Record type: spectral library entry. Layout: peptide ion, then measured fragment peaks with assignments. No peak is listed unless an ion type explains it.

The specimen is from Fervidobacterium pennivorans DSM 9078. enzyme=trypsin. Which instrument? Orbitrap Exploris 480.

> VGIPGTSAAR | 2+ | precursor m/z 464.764
129.102:85.0 <a2>
129.114:4.1 <imm. R>
157.097:12.7 <b2>
175.119:11.9 <y1>
242.186:8.7 <a3>
321.171:20.7 <y7-H2O²⁺>
330.177:64.8 <y7²⁺>
404.226:6.2 <y4>
505.273:12.0 <y5>
544.286:5.2 <y6-H2O>
562.296:35.9 <y6>
641.337:4.6 <y7-H2O>
642.326:5.0 <y7-NH3>
659.345:100.0 <y7>
829.459:8.1 <y9>
Match confidence: very strong, 99%

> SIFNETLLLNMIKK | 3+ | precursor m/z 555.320
120.081:39.1 <imm. F>
129.102:8.4 <y1-H2O>
130.086:3.5 <y1-NH3>
147.113:6.1 <y1>
173.128:100.0 <a2>
187.144:3.0 <internal TL-CO>
201.123:13.9 <b2>
215.138:2.6 <internal TL>
216.097:2.2 <internal NE-CO>
218.098:1.5 <internal NM-CO>
226.082:2.7 <internal NE-H2O>
228.134:1.6 <internal LN>
234.124:2.1 <internal FN-CO>
244.092:4.7 <internal NE>
246.091:3.7 <internal NM>
262.119:13.0 <internal FN>
275.208:8.3 <y2>
327.131:5.1 <internal NET-H2O>
345.139:2.3 <internal NET>
359.174:5.0 <internal LNM>
388.291:2.8 <y3>
391.160:3.8 <internal FNE>
472.256:2.9 <internal LLNM>
492.210:2.8 <internal FNET>
519.330:2.2 <y4>
601.858:1.8 <y10²⁺>
633.377:9.1 <y5>
723.909:1.9 <y12-NH3²⁺>
732.418:4.5 <y12²⁺>
746.462:12.9 <y6>
859.544:15.1 <y7>
972.624:8.4 <y8>
1073.676:10.6 <y9>
1202.712:7.0 <y10>
Match confidence: very strong, 99%

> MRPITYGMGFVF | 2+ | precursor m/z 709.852
120.081:100.0 <imm. F>
136.076:20.8 <imm. Y>
166.086:14.5 <y1>
265.155:12.9 <y2>
271.123:7.4 <b2-NH3>
288.150:5.9 <b2>
504.241:7.1 <b9²⁺>
819.417:14.5 <b7>
950.462:10.9 <b8>
1007.470:47.4 <b9>
1126.554:37.2 <a10>
1154.547:37.5 <b10>
Match confidence: very strong, 99%

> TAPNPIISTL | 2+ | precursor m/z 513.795
132.102:86.4 <y1>
145.097:100.0 <a2>
173.092:57.0 <b2>
215.139:35.9 <y2-H2O>
233.151:67.0 <y2>
302.171:24.8 <y3-H2O>
309.157:35.7 <internal PNP>
320.182:18.8 <y3>
324.228:33.2 <internal PII>
325.190:10.0 <internal NPI>
384.185:12.0 <b4>
422.240:89.4 <internal PNPI>
481.242:15.4 <b5>
535.323:33.6 <internal PNPII>
594.322:16.2 <b6>
Match confidence: very strong, 99%